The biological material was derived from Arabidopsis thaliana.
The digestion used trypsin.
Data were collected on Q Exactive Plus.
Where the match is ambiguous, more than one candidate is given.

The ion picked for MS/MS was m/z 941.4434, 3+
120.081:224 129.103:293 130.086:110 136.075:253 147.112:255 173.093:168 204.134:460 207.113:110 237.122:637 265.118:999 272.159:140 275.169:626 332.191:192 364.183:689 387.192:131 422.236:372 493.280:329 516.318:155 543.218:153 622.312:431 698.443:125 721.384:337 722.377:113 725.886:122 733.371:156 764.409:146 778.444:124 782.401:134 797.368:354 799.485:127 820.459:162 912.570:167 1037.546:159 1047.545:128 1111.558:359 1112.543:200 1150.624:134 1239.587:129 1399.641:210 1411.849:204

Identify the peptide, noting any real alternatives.
TYVLSFAVGDANNAC[Carbamidomethyl]QGSM[Oxidation]VVEAFAGK (99%)

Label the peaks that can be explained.
120.081 Imm-F, 129.103 y1-H2O, 130.086 y1-NH3, 136.075 Imm-Y, 147.112 y1, 204.134 y2, 237.122 a2, 265.118 b2, 275.169 y3, 364.183 b3, 422.236 y4, 493.280 y5, 622.312 y6, 721.384 y7, 764.409 b7-H2O, 782.401 b7, 820.459 y8, 1047.545 y11-CH4SO, 1111.558 y11, 1239.587 y12, 1399.641 y13

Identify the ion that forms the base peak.
The peak at m/z 265.118 is b2: the first 2 residues (TY), charge 1+.